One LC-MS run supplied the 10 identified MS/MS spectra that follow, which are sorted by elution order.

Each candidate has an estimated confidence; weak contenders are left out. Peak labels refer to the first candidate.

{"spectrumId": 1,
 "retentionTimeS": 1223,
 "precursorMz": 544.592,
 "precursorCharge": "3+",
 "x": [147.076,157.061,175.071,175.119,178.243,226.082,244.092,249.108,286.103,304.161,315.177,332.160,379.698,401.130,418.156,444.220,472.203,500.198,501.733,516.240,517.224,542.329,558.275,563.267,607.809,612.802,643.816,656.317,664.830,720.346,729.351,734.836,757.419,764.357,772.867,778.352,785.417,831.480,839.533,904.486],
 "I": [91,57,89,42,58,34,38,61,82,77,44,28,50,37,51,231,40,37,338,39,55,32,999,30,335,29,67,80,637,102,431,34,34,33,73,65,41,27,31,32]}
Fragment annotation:
175.119	y1
315.177	y6++
379.698	y7++
444.220	y8++
501.733	y9++
558.275	y10++
607.809	y11++
664.830	y12++
729.351	y13++
772.867	y14++
175.071	b2
418.156	b4
517.224	b5
656.317	y12-NH3++
720.346	y13-H2O++
764.357	y14-NH3++
157.061	b2-H2O
286.103	b3-H2O
401.130	b4-NH3
500.198	b5-NH3
147.076	a2
226.082	int EN-H2O
244.092	int EN
Match: SSENVLDEEGGRSPR, probability 0.99

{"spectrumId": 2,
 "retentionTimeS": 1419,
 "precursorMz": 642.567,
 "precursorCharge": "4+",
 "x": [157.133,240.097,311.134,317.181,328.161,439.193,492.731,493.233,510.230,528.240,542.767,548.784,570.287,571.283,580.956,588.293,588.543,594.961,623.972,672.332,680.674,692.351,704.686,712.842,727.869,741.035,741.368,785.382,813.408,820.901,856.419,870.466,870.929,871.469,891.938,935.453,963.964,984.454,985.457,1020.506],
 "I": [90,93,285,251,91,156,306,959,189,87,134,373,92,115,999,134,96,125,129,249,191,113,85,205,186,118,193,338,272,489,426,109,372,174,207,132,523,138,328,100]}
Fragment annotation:
692.351	y12++
727.869	y13++
820.901	y15++
571.283	y16+++
891.938	y17++
594.961	y17+++
935.453	y18++
623.972	y18+++
1020.506	y20++
680.674	y20+++
813.408	y24+++
528.240	b5
785.382	b8
856.419	b9
311.134	b3-H2O
439.193	b4-H2O
510.230	b5-H2O
328.161	int AQQ
Match: EAQQALGSAAADATEAKNKAHEAER, probability 0.90

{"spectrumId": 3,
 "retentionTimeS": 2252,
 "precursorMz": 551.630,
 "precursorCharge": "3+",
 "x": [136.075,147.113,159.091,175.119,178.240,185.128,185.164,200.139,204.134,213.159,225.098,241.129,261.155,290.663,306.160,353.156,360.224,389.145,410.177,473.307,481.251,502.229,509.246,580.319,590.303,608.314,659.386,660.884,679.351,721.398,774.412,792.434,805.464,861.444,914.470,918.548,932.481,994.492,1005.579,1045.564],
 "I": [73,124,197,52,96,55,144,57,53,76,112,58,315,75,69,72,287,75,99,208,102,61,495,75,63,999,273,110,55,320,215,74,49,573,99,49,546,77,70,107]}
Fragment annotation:
147.113	y1
204.134	y2
261.155	y3
360.224	y4
473.307	y5
659.386	y6
774.412	y7
861.444	y8
932.481	y9
1045.564	y10
225.098	b2
353.156	b3
410.177	b4
509.246	b5
608.314	b6
721.398	b7
792.434	b8
994.492	b10
914.470	y9-H2O
590.303	b6-H2O
481.251	a5
580.319	a6
185.128	int IA
185.164	int VI-CO
213.159	int VI
389.145	int SDW
502.229	int SDWL
159.091	imm W
Match: SHQGVVIASDWLVGGK, probability 0.99

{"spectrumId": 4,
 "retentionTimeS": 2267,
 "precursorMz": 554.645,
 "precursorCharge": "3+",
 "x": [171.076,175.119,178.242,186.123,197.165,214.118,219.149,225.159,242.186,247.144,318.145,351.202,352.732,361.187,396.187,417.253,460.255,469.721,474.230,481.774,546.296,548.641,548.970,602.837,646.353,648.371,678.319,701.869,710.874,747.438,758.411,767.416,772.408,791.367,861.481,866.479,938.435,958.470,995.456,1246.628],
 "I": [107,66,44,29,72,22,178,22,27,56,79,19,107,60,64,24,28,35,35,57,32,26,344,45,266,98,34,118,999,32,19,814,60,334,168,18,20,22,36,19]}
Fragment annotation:
175.119	y1
352.732	y5++
417.253	y6++
481.774	y7++
546.296	y8++
602.837	y9++
646.353	y10++
710.874	y11++
767.416	y12++
242.186	b2
958.470	b8
701.869	y11-H2O++
758.411	y12-H2O++
225.159	b2-NH3
548.641	p-H2O+++
548.970	p-NH3+++
Match: KIESLEEEIRFLR, probability 0.99
Looks chimeric with: FVNVVPTFGK [z=2] - b2 247.144, y3 351.202, b3 361.187, b4 460.255, y6 648.371, y7 747.438, y8 861.481

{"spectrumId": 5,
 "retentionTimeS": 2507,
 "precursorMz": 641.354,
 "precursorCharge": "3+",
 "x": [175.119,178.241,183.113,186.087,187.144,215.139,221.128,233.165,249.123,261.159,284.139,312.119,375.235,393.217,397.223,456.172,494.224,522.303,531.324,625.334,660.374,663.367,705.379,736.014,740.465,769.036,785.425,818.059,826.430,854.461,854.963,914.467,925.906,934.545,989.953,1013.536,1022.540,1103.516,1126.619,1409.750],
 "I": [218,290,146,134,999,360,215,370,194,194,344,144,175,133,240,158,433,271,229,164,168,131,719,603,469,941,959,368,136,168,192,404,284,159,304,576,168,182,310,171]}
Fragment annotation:
175.119	y1
785.425	y7
393.217	y7++
914.467	y8
1013.536	y9
1126.619	y10
1409.750	y12
705.379	y12++
854.461	y15++
215.139	b2
187.144	a2
397.223	int LPW
625.334	int PWIVE
854.963	y15++ 13C
Match: TLANLPWIVEPGQEAKR, probability 0.90

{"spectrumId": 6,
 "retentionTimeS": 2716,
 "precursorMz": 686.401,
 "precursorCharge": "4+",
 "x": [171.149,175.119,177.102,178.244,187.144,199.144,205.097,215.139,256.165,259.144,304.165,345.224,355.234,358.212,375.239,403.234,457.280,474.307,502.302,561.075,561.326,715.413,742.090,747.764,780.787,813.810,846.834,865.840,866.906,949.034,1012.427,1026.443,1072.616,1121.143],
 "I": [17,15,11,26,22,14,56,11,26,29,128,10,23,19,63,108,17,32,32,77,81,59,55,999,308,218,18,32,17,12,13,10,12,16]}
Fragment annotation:
175.119	y1
345.224	y3
1072.616	y21++
715.413	y21+++
1121.143	y22++
747.764	y22+++
780.787	y23+++
813.810	y24+++
846.834	y25+++
865.840	y26+++
205.097	b2
304.165	b3
403.234	b4
502.302	b5
177.102	a2
375.239	a4
474.307	a5
171.149	int VV-CO
199.144	int VV
256.165	int GVV
355.234	int GVVV
Match: FGVVVPPAVAGARPELLVVGSRPELGR, probability 0.90

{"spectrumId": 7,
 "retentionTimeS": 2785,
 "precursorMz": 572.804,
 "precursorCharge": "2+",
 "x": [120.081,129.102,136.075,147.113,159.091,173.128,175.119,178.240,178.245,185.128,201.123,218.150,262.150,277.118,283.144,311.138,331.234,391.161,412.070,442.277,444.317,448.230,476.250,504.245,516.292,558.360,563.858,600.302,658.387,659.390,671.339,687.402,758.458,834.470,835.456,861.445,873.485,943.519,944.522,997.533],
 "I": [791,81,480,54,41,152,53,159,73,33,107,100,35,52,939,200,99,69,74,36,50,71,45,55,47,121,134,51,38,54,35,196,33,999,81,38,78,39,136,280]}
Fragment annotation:
147.113	y1
218.150	y2
331.234	y3
444.317	y4
558.360	y5
687.402	y6
834.470	y7
997.533	y8
311.138	b2
129.102	y1-H2O
201.123	y2-NH3
283.144	a2
185.128	int LA
277.118	int FE
391.161	int FEN
504.245	int FENL
120.081	imm F
136.075	imm Y
Match: FYFENLLAK, probability 0.99

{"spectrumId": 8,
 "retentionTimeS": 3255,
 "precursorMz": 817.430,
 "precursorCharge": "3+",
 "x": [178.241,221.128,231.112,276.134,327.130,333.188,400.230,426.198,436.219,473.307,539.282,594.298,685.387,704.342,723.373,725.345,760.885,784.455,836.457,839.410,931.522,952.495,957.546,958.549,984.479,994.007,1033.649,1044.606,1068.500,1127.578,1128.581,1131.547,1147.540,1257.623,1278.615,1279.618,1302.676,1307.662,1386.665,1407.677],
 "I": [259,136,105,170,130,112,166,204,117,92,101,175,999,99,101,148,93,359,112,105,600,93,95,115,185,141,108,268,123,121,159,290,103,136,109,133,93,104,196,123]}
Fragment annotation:
473.307	y4
685.387	y6
784.455	y7
931.522	y8
1044.606	y9
984.479	b10
1131.547	b11
1278.615	b12
276.134	int FQ
327.130	int PDN
426.198	int VPDN
539.282	int PDNVL
1279.618	b12 13C
Match: KMPPSASAVDFFQLFVPDNVLK, probability 0.90

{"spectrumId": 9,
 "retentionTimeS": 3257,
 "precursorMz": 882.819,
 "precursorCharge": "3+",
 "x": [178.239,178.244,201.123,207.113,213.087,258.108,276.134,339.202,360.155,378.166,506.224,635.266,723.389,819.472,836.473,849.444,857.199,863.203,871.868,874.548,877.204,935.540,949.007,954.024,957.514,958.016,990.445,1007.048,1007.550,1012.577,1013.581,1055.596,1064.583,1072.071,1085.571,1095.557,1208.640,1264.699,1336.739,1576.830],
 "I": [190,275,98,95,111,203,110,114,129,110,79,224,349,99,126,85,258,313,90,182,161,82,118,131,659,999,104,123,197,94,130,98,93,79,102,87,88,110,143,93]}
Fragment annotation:
723.389	y6
836.473	y7
935.540	y8
1064.583	y9
1264.699	y11
201.123	b2
Match: LSVDVNILESAGIASLEVLPLHNSR, probability 0.90

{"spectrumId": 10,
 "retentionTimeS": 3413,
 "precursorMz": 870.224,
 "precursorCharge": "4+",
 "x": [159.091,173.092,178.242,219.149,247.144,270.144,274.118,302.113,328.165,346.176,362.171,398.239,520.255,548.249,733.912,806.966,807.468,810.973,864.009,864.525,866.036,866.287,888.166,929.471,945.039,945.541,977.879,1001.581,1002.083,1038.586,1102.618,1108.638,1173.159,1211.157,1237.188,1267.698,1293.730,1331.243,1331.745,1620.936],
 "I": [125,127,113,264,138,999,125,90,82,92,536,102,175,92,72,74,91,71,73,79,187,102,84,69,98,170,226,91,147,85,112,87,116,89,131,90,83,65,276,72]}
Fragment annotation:
173.092	y2
270.144	y3
398.239	y4
806.966	y16++
945.039	y18++
1001.581	y19++
247.144	b2
362.171	b3
548.249	b4
219.149	a2
520.255	a4
274.118	int DW-CO
302.113	int DW
328.165	int PTF-H2O
346.176	int PTF
159.091	imm W
807.468	y16++ 13C
945.541	y18++ 13C
1002.083	y19++ 13C
Match: FVDWPTFLQENVLYILAARPNSAAIHLKPPG, probability 0.90

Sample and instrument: This one is from Homo sapiens. Sample details: material: post mortem brain cortex. The enzyme used for digestion was trypsin. Setup: Orbitrap Fusion Lumos, HCD.